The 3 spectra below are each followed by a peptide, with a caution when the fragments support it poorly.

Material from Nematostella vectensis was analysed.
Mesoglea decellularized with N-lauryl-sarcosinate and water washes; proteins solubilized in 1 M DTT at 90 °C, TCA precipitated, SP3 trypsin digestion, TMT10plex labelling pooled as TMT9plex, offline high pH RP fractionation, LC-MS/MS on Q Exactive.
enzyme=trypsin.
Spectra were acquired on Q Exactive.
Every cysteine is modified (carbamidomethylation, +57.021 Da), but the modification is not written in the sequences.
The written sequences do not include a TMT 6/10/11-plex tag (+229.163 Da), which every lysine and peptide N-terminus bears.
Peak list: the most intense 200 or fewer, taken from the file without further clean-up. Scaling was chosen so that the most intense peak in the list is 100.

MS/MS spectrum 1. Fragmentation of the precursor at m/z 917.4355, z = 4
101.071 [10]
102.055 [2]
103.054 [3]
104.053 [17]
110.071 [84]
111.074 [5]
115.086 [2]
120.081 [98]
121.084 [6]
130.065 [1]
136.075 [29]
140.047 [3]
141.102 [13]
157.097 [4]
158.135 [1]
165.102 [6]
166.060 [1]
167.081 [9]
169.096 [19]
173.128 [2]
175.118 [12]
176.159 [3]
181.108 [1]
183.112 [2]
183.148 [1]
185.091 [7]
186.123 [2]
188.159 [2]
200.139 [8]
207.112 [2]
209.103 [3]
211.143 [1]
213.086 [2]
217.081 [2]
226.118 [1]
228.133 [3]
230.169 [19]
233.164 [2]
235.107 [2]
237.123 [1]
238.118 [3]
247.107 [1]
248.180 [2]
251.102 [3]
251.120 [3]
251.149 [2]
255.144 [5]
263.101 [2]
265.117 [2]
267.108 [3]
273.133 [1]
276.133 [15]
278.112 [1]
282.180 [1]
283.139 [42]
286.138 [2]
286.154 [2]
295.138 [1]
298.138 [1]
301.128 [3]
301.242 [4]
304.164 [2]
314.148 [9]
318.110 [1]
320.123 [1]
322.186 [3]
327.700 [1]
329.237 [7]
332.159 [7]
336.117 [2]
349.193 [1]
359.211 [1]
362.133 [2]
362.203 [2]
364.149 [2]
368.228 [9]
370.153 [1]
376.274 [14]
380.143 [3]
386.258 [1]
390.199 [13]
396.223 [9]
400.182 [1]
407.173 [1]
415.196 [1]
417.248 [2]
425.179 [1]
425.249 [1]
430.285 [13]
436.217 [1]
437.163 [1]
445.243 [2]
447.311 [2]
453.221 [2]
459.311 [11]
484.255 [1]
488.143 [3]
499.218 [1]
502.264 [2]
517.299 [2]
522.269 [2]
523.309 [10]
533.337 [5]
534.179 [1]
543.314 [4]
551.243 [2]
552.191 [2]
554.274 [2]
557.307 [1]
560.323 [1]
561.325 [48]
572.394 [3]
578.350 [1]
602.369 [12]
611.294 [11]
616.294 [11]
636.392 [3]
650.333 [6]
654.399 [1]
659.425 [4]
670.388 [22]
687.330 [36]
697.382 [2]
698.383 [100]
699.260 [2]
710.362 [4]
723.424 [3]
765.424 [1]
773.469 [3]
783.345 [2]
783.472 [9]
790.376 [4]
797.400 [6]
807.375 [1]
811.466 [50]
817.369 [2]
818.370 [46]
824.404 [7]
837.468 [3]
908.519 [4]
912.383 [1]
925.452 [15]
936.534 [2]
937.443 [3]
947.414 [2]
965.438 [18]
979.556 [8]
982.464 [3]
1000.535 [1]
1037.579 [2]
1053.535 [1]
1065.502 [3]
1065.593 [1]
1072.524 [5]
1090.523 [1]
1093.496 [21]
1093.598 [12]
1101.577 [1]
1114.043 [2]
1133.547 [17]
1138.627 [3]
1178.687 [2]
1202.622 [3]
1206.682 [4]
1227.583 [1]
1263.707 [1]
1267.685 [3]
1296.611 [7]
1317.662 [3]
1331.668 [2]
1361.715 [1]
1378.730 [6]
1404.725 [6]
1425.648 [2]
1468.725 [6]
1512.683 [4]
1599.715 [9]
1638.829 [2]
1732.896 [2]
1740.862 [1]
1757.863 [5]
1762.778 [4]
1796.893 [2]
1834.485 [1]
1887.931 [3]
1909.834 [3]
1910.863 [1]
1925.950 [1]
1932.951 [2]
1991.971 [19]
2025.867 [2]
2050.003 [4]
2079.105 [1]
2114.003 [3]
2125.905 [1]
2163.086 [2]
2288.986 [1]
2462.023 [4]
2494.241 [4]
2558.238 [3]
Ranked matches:
* VTMHLPANIGDYTDFYSSEYHATNVGTMFR [0.99]
Modifications: only the fixed ones | Precursor mass error: +0.2 ppm | Bonds covered: 26 of 29 | Protein match: Fumarylacetoacetase (NEMVEDRAFT_v1g241460, A7RY01) | Residues whose order the peaks leave open: T13-D14, H21-A22, T27-M28
Peak assignments: 102.055 imm E, 104.053 imm M, 110.071 imm H, 111.074 imm H iso1, 120.081 imm F, 121.084 imm F iso1, 136.075 imm Y, 141.102 internal PA-CO, 157.097 internal VG, 169.096 internal PA, 175.118 y1, 181.108 internal HA-CO, 183.148 internal LP-CO, 200.139 internal NI-CO, 209.103 internal HA, 211.143 internal LP, 217.081 internal TD, 228.133 internal NI, 230.169 intact tag, 235.107 internal DF-CO, 237.123 internal YT-CO, 247.107 internal YT-H2O, 251.102 internal YS, 251.149 internal HL, 263.101 internal DF, 265.117 internal YT, 273.133 internal YH-CO, 282.180 internal LPA, 283.139 internal PAN, 286.138 internal IGD, 301.128 internal YH, 301.242 a1, 322.186 y2, 329.237 b1, 336.117 internal GDY, 362.133 internal DYT-H2O, 364.149 internal TDF, 370.153 internal TMH, 380.143 internal DYT, 396.223 internal LPAN, 400.182 internal NIGD, 430.285 b2, 437.163 internal GDYT, 543.314 b3-H2O, 554.274 y4, 561.325 b3, 611.294 y5, 670.388 a4, 698.383 b4, 710.362 y6, 783.472 a5, 807.375 y7-NH3, 811.466 b5, 824.404 y7, 908.519 b6, 925.452 y8, 979.556 b7, 1093.598 b8, 1133.547 y10, 1178.687 a9, 1206.682 b9, 1263.707 b10, 1296.611 y11, 1361.715 b11-NH3, 1378.730 b11, 1425.648 y12, 1512.683 y13, 1599.715 y14, 1757.863 b14, 1762.778 y15, 1909.834 y16, 2125.905 y18, 2288.986 y19

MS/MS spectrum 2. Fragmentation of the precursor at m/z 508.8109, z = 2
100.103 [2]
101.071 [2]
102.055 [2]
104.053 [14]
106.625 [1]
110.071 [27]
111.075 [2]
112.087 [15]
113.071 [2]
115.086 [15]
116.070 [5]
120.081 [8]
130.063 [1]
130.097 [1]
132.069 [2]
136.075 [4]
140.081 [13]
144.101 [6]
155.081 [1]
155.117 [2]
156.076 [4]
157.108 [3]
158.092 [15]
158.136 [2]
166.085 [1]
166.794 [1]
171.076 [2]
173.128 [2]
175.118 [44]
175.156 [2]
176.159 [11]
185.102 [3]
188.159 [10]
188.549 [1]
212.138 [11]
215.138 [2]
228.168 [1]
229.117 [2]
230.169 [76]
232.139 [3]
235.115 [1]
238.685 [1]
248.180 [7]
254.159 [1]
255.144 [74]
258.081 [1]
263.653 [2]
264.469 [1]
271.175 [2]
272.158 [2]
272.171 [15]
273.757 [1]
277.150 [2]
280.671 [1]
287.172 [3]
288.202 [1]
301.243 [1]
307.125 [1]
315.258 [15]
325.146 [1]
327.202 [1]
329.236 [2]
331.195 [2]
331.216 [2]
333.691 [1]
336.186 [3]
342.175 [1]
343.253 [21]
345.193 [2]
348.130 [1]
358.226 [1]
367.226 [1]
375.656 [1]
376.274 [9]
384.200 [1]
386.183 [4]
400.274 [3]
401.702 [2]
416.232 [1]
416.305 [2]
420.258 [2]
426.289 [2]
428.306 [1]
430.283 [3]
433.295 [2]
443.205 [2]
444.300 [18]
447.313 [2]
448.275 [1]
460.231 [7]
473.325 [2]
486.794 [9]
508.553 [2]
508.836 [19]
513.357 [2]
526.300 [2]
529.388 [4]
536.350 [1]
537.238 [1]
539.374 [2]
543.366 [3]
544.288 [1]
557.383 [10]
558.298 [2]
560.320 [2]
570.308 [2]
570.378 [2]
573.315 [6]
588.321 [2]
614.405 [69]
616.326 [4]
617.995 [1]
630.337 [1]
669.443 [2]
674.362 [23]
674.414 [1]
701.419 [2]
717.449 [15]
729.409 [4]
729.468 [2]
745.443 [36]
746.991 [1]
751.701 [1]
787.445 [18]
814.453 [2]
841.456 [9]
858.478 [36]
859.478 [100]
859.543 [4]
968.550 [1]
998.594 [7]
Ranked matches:
* LTIGMPR [0.90]
Modifications: only the fixed ones | Precursor mass error: +2.1 ppm | Bonds covered: 6 of 6 | Protein match: T-cell immunomodulatory protein TIP C2 domain-containing protein (NEMVEDRAFT_v1g200317, A7RPV4) | Residues whose order the peaks leave open: none
Peak assignments: 104.053 imm M, 112.087 imm R-NH3, 157.108 y1-H2O, 158.092 y1-NH3, 175.118 y1, 215.138 internal TI, 230.169 intact tag, 254.159 y2-H2O, 255.144 y2-NH3, 272.158 internal TIG, 272.171 y2, 315.258 a1, 343.253 b1, 386.183 y3-NH3, 416.305 a2, 426.289 b2-H2O, 443.205 y4-NH3, 444.300 b2, 460.231 y4, 529.388 a3, 539.374 b3-H2O, 557.383 b3, 573.315 y5, 614.405 b4, 674.362 y6, 717.449 a5, 745.443 b5

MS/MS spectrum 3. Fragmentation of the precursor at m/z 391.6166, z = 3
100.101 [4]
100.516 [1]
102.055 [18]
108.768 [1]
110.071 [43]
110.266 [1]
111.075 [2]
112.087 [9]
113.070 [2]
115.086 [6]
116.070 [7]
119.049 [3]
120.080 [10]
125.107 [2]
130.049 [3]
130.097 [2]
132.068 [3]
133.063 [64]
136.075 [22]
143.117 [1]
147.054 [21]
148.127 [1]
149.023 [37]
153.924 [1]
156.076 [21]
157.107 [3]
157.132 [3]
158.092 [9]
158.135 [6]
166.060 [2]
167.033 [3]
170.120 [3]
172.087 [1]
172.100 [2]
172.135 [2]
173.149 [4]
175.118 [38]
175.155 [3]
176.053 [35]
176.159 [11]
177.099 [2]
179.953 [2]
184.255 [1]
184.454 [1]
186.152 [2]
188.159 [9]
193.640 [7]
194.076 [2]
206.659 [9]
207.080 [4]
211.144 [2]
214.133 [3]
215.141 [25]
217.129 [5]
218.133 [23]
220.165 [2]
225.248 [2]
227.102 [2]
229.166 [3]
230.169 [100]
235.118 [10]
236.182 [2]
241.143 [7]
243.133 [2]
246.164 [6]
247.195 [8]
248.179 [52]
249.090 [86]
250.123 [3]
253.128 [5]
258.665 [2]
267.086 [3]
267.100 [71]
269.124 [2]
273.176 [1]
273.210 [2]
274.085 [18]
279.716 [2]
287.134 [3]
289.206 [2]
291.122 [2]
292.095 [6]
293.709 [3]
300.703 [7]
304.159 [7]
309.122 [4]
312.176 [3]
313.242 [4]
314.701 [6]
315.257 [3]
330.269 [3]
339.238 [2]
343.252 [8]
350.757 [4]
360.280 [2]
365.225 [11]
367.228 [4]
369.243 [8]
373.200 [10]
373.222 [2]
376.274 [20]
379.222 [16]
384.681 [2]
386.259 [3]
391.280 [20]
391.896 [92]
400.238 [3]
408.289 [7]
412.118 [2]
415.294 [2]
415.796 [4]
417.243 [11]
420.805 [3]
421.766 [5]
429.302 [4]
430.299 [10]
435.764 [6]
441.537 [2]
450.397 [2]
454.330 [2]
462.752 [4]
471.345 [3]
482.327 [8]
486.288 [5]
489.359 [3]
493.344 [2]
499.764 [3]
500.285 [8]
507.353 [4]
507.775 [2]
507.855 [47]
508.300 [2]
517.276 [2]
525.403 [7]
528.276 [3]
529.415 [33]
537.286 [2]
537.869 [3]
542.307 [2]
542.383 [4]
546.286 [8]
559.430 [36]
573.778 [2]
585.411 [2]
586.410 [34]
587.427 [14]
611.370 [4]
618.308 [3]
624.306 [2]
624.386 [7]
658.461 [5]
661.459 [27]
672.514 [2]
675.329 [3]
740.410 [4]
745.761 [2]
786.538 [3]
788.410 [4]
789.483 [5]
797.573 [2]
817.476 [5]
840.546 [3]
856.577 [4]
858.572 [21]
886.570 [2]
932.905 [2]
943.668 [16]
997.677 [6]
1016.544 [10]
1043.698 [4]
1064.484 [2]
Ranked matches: unidentified